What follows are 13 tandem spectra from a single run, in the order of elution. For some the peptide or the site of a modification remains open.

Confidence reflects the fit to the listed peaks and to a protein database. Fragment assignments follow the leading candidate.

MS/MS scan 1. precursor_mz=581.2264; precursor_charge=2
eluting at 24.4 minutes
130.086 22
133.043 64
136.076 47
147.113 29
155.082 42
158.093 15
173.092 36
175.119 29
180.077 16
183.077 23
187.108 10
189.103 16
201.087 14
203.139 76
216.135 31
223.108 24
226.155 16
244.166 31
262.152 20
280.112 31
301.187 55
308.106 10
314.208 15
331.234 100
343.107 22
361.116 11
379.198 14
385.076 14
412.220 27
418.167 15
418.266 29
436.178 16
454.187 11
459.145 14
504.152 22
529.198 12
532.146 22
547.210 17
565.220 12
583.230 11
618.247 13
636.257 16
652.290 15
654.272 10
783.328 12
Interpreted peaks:
y1 +K	147.113
y2 +P	244.166
y3 +G	301.187
y4 +E(+23.96)	454.187
y5 +E	583.230
y6 +A	654.272
b2 +EA	201.087
b3 +C(+57.02)	361.116
y1-NH3	130.086
y2-H2O	226.155
y4-H2O	436.178
y5-H2O	565.220
y6-H2O	636.257
y7-H2O	783.328
b2-H2O	183.077
b3-H2O	343.107
a2	173.092
imm(C(cam))	133.043
Interpretation: EAC(+57.02)FAEEGPK with an aluminium ion in place of three protons (+23.958 Da) (unlocalised) (probable, 90%)
From protein: Albumin (ALB, P35747)

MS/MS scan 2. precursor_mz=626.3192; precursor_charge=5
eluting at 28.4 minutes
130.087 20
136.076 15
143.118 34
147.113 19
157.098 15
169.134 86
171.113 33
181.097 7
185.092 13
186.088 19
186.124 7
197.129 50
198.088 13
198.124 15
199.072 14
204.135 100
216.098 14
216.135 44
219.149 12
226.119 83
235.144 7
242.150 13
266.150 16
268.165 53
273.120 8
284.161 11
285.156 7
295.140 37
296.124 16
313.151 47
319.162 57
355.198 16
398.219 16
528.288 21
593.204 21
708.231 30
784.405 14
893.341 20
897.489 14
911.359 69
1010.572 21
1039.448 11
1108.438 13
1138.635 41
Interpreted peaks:
y1 +K	147.113
y2 +G	204.135
y3 +N(+0.98)	319.162
y8	911.359
y9 +K	1039.448
b4	528.288
b6 +QQ	784.405
b7 +I	897.489
b8 +I	1010.572
b9 +Q	1138.635
y1-NH3	130.087
y2-H2O	186.124
y8-H2O	893.341
int(SPV-H2O)	266.150
int(PVA)	268.165
int(GQS)	273.120
int(SPV)	284.161
int(VGQ)	285.156
int(PQS-H2O)	295.140
int(PQS)	313.151
int(SPVA)	355.198
int(PGC(+57.02)YD)	593.204
int(PGC(+57.02)YDN(+0.98))	708.231
imm(Y)	136.076
Interpretation: KRQDQQIIQPQSPVAVGQSKPGC(+57.02)YDN(+0.98)GK (probable, 90%)
Precursor error: +2.5 ppm | Backbone bonds with an ion: 10 of 27 | From protein: Fibronectin (FN1, Q28377)

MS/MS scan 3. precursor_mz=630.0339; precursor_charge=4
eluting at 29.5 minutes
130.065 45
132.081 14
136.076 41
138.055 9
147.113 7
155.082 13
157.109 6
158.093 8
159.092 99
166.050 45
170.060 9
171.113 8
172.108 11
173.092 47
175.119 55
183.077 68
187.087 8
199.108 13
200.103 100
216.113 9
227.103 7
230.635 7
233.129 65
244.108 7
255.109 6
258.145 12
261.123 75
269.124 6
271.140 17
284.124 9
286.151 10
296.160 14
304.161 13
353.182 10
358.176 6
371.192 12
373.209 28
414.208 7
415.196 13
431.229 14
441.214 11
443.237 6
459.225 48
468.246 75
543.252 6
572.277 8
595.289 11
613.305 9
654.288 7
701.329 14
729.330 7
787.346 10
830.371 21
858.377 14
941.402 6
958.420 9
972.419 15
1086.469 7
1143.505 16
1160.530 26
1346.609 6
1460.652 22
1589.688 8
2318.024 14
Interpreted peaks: no ion series assigned
Interpretation: no peptide assigned

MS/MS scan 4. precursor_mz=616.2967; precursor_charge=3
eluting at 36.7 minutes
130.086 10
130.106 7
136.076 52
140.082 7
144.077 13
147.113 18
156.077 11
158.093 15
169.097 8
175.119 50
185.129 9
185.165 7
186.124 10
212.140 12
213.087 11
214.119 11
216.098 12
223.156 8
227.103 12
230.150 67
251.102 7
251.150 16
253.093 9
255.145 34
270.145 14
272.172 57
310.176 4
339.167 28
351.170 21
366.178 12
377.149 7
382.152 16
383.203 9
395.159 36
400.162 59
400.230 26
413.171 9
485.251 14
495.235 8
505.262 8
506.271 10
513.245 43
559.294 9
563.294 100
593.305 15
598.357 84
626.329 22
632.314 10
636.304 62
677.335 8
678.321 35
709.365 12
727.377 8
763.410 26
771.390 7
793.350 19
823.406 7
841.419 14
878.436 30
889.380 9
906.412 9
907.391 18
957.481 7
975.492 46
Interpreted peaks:
y1 +R	175.119
y2 +P	272.172
y3 +Q	400.230
y4 +Y	563.294
y5 +N(+0.98)	678.321
y6 +D	793.350
y7 +N	907.391
b3 +FDH	400.162
b4 +L	513.245
b5 +I	626.329
b6 +T	727.377
b7 +N	841.419
y1-NH3	158.093
y2-NH3	255.145
y3-NH3	383.203
y7-H2O	889.380
b3-H2O	382.152
b4-H2O	495.235
b6-H2O	709.365
b7-H2O	823.406
a4	485.251
int(NV-CO)	186.124
int(NV)	214.119
int(TN)	216.098
int(HL-CO)	223.156
int(HL)	251.150
int(DH)	253.093
int(DHL)	366.178
imm(Y)	136.076
Interpretation: FDHLITNVNDN(+0.98)YQPR (confident, 99%)
Precursor error: +2.0 ppm | Backbone bonds with an ion: 12 of 14 | From protein: Adiponectin A (C1QB, F7BUV8)

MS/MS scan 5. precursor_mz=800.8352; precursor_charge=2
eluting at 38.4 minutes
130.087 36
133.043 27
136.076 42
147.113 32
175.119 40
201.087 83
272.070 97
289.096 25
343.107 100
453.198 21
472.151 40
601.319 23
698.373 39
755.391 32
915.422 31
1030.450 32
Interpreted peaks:
y1 +K	147.113
y5	601.319
y6 +P	698.373
y7 +G	755.391
y8 +C(+57.02)	915.422
y9 +D	1030.450
b2 +C(+57.02)Q(-17.03)	272.070
b3 +A	343.107
b4 +E	472.151
y1-NH3	130.087
a1	133.043
int(AE)	201.087
int(PPEE)	453.198
Interpretation: C(+57.02)Q(-17.03)AEVDC(+57.02)GPPEEVK (likely, 65%) or another sequence or form (unlikely, 35%)

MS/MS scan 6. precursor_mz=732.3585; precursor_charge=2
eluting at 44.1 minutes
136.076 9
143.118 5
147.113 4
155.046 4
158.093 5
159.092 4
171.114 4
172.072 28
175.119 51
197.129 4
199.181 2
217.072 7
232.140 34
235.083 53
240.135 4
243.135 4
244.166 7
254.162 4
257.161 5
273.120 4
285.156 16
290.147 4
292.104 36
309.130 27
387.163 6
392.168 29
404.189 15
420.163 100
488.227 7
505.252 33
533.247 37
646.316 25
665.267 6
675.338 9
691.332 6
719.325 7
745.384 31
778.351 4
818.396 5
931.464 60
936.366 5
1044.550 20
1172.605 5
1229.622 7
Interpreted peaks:
y1 +R	175.119
y2 +D	290.147
y3 +N	404.189
y5 +LE	646.316
y6 +V	745.384
y8 +IW	1044.550
y9 +Q	1172.605
y10 +G	1229.622
b2 +HN(-17.03)	235.083
b3 +G	292.104
b4 +Q	420.163
b5 +I	533.247
b6 +W	719.325
b7 +V	818.396
y1-NH3	158.093
y2-NH3	273.120
y3-NH3	387.163
b2-H2O	217.072
a4	392.168
a5	505.252
a6	691.332
int(N(-17.03)G)	155.046
int(LE)	243.135
imm(W)	159.092
Interpretation: HN(-17.03)GQIWVLENDR (likely, 75%) or another sequence or form (unlikely, 25%)

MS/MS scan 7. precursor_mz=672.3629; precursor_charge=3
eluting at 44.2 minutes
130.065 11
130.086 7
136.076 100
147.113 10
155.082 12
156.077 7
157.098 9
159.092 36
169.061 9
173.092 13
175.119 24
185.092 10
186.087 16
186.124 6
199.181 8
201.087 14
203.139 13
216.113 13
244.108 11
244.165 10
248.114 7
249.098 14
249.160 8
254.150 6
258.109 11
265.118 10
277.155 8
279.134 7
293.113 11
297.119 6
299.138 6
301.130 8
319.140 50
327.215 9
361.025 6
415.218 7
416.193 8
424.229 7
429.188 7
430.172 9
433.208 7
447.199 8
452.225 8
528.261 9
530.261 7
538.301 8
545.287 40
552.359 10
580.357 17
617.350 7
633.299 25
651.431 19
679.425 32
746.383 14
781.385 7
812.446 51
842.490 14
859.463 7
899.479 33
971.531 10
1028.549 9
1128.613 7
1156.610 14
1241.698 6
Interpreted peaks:
y2 +HY	319.140
y3 +Q	447.199
y5 +SV	633.299
y6 +I	746.383
y7 +L	859.463
b3 +GLR	327.215
b6 +PGV	580.357
b7 +V	679.425
b8 +Y	842.490
b9 +E	971.531
b10 +G	1028.549
b11 +Q	1156.610
y2-H2O	301.130
y3-H2O	429.188
y3-NH3	430.172
y4-H2O	528.261
a6	552.359
a7	651.431
a11	1128.613
int(PGV)	254.150
int(SVQH)	452.225
imm(Y)	136.076
Interpretation: GLRPGVVYEGQLISVQHY (confident, 99%)
Precursor error: +1.6 ppm | Backbone bonds with an ion: 11 of 17 | From protein: Fibronectin (FN1, Q28377)

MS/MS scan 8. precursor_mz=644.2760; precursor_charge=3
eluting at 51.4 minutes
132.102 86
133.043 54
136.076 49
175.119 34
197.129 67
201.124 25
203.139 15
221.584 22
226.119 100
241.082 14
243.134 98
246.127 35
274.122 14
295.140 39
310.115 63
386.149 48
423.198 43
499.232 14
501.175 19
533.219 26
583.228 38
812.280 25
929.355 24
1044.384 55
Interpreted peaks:
y1 +L	132.102
b3 +N(+0.98)GH	310.115
b4 +I	423.198
b5 +C(+57.02)	583.228
b8 +C(+57.02)SV	929.355
b9 +D	1044.384
y2-H2O	243.134
b7-H2O	812.280
int(PQ)	226.119
int(IC(+57.02)-CO)	246.127
int(IC(+57.02))	274.122
int(PQC(+57.02))	386.149
int(PQC(+57.02)L)	499.232
int(DPQC(+57.02))	501.175
imm(C(cam))	133.043
Interpretation: N(+0.98)GHIC(+57.02)C(+57.02)SVDPQC(+57.02)LQEL (probable, 85%) or another sequence or form (unlikely, 15%)
Precursor error: +2.2 ppm | Backbone bonds with an ion: 6 of 15 | From protein: Protein kinase C-binding protein NELL2 (NELL2, A0A3Q2I2D6)

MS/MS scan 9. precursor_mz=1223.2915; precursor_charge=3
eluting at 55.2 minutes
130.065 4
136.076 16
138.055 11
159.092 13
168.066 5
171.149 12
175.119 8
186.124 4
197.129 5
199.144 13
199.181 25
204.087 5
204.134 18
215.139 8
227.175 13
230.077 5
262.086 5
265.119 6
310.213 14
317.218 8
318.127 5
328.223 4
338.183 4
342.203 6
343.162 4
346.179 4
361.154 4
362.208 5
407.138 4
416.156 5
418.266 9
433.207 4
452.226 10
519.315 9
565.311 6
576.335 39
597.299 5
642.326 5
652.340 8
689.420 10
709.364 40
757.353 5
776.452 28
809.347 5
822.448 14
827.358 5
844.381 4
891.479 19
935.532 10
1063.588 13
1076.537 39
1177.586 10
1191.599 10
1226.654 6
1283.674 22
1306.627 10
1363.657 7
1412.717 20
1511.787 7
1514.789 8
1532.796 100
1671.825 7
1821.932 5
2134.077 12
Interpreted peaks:
y14^2+	822.448
b3 +MLT	346.179
b9	1076.537
b11^2+ +NL	652.340
y2-NH3^2+	130.065
Interpretation: MLTPTFHFTNLEDFLDVMNEQANILVNKLEK at M+3 (unlikely, 30%) or PVATGYGSKTSLASSMGRPM(+15.99)TGTLQDGVARPMTAVR (unlikely, 20%) or another sequence or form (possible, 50%)
The evidence is split between these peptides.

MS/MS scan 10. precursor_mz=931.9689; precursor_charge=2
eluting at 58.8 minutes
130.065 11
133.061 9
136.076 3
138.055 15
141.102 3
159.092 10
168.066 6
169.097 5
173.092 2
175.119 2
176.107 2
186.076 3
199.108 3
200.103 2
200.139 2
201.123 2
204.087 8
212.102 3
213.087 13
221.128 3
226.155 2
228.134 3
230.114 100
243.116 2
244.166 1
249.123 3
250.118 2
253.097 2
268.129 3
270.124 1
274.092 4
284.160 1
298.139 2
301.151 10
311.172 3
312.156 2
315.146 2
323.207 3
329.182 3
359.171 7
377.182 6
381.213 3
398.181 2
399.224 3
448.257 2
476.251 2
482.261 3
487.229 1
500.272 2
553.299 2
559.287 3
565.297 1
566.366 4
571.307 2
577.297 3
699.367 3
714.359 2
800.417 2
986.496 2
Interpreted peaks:
y1 +N	133.061
y2 +P	230.114
y3 +A	301.151
b2 +FT	249.123
b3 +Q	377.182
b4 +V	476.251
b5 +T	577.297
y2-H2O	212.102
y2-NH3	213.087
b3-H2O	359.171
b5-H2O	559.287
a2	221.128
a4	448.257
int(AP-CO)	141.102
int(AP)	169.097
int(TA)	173.092
int(TP)	199.108
int(AQ)	200.103
int(QV-CO)	200.139
int(VT)	201.123
int(QV)	228.134
int(TQV-H2O)	311.172
int(QW)	315.146
int(TQV)	329.182
int(VTPT)	399.224
int(TAQW)	487.229
int(PTSLT)	500.272
int(PTSLTA)	571.307
imm(W)	159.092
Interpretation: FTQVTPTSLTAQWTAPN (probable, 90%)
Precursor error: +1.2 ppm | Backbone bonds with an ion: 7 of 16 | From protein: Fibronectin (FN1, Q28377)

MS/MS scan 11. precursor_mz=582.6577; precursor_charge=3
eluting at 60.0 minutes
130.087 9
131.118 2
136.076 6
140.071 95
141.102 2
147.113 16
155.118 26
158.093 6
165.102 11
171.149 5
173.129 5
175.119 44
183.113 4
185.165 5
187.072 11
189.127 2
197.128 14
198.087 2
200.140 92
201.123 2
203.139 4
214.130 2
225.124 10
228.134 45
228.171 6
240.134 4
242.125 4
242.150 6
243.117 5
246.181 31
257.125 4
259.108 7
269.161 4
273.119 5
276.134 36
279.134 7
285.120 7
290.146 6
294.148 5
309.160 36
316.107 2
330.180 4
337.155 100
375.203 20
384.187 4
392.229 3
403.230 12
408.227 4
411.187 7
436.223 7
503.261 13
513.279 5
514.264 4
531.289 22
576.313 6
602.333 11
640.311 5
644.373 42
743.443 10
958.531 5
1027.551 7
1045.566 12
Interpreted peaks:
y1 +R	175.119
y2 +D	290.146
y3 +L	403.230
y4 +Q	531.289
y5 +L	644.373
y6 +V	743.443
y9 +GGT	958.531
y10 +S	1045.566
b2 +(+57.02)-GI	228.134
b3 +F	375.203
b4 +Q	503.261
b5 +V	602.333
y1-NH3	158.093
y2-NH3	273.119
y4-H2O	513.279
y4-NH3	514.264
y10-H2O	1027.551
a2	200.140
int(TV-CO)	173.129
int(TV-H2O)	183.113
int(TV)	201.123
int(LQ)	242.150
int(FQ)	276.134
Interpretation: (+57.02)-GIFQVVSGGTVLQLDR (likely, 75%) or another sequence or form (unlikely, 25%)

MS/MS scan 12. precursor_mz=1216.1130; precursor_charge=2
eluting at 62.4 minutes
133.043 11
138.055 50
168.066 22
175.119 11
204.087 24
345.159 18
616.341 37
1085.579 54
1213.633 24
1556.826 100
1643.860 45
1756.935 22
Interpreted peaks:
y1 +R	175.119
y6	616.341
y10	1085.579
y11 +Q	1213.633
y14 +PFV	1556.826
y15 +S	1643.860
y16 +L	1756.935
int(C(+57.02)AL)	345.159
imm(C(cam))	133.043
Interpretation: ADGSC(+57.02)ALLSPFVQPVC(+57.02)LPSSAVR (probable, 90%)
Precursor error: +3.2 ppm | Backbone bonds with an ion: 7 of 22 | From protein: Coagulation factor XII (F12, F7DGR1)

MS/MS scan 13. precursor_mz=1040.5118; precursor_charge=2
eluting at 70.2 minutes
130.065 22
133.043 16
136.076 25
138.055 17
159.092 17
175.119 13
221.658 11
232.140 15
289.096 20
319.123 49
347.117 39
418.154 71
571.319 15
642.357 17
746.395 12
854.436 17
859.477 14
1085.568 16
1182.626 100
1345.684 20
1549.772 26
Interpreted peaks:
y1 +R	175.119
y9	1085.568
y10 +P	1182.626
y11 +Y	1345.684
y13 +GF	1549.772
b2 +C(+57.02)W	347.117
b3 +A	418.154
a1	133.043
a2	319.123
imm(Y)	136.076
imm(W)	159.092
Interpretation: C(+57.02)WALGFYPAEITLS(-18.01)WQR (unlikely, 15%) or C(+57.02)WALGFYPAE(-18.01)ITLSWQR (unlikely, 10%) or C(+57.02)WALGFYPAEIT(-18.01)LSWQR (unlikely, 10%) or another sequence or form (likely, 65%)
The site of the modification is ambiguous.

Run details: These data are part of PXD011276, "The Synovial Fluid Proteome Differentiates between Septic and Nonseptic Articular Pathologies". The sample is from Equus caballus. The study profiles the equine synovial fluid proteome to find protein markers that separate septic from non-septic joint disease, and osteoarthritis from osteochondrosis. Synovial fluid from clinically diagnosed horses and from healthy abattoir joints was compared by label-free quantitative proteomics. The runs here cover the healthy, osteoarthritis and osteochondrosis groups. Synovial fluid treated with hyaluronidase, low-abundance proteins enriched with ProteoMiner beads, on-bead trypsin digestion with RapiGest; nano-LC C18 2 h gradient, Q Exactive HF positive DDA top12 HCD; Progenesis QI label-free quantification. Conditions of this sample: material: synovial fluid; health: osteochondrosis; extract: ProteoMiner low-abundance protein enrichment, on-bead tryptic digest. Cleaved with trypsin.